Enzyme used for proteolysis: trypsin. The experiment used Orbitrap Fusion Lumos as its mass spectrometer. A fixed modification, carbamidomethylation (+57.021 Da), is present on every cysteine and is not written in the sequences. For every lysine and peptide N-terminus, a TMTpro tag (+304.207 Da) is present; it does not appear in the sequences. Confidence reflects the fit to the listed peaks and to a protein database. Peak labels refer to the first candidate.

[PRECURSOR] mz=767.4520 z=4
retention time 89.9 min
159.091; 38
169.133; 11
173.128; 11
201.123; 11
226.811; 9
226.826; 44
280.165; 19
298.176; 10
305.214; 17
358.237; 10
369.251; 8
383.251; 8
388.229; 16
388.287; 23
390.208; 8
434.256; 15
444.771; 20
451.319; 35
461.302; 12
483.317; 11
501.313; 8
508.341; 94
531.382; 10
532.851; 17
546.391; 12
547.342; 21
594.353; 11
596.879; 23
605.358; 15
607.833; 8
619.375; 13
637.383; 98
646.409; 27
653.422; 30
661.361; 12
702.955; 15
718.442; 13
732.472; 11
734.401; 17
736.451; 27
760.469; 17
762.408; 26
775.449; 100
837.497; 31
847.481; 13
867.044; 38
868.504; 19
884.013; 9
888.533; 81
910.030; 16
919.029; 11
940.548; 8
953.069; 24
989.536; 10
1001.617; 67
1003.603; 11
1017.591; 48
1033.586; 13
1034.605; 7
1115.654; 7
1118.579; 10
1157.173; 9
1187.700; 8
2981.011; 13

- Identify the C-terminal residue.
  K (lysine).

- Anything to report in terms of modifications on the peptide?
  The answer is no.

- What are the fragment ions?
  y1 451.32
y2 508.34
y3 637.38
y4 736.45
y5 837.50
y11++ 884.01
y12++ 940.55
y13++ 1033.59
b1 434.26
b2 547.34
b3 646.41
b4 775.45
b5 888.53
b6 1001.62
b7 1187.70
b9++ 867.04
b11++ 953.07
b12++ 1017.59
b14++ 1115.65
y3-H2O 619.38
y4-H2O 718.44
b15-H2O++ 1157.17
int VT-CO 173.13
int VT 201.12
int PVT-H2O 280.17
int PVT 298.18
int LK 546.39
int KGD 605.36
int WLK 732.47
int KGDE 734.40
Imm-W 159.09
tag ion 305.21

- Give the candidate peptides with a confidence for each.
  ELVELLWLKGDEPVTVEGK (very strong, 99%)